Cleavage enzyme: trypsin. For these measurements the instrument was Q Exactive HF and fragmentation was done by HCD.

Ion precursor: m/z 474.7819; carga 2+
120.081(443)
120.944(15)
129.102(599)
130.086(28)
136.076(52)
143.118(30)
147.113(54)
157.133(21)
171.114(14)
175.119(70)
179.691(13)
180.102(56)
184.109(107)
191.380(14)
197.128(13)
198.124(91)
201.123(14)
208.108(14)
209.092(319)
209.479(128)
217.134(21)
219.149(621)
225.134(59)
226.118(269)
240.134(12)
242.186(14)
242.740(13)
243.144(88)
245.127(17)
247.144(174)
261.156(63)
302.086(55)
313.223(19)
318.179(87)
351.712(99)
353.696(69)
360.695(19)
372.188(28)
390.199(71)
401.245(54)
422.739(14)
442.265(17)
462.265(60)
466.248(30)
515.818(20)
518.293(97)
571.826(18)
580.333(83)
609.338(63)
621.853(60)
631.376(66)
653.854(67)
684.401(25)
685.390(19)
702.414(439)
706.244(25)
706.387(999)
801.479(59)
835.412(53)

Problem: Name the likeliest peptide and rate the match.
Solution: FVAIKENK
ID confidence: 90%
Also possible: -

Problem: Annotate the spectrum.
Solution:
147.113  y1
261.156  y2
390.199  y3
518.293  y4
631.376  y5
702.414  y6
351.712  y6++
801.479  y7
401.245  y7++
247.144  b2
318.179  b3
129.102  y1-H2O
130.086  y1-NH3
243.144  y2-H2O
372.188  y3-H2O
684.401  y6-H2O
685.390  y6-NH3
219.149  a2
313.223  internal-AIK
442.265  internal-AIKE
120.081  F immonium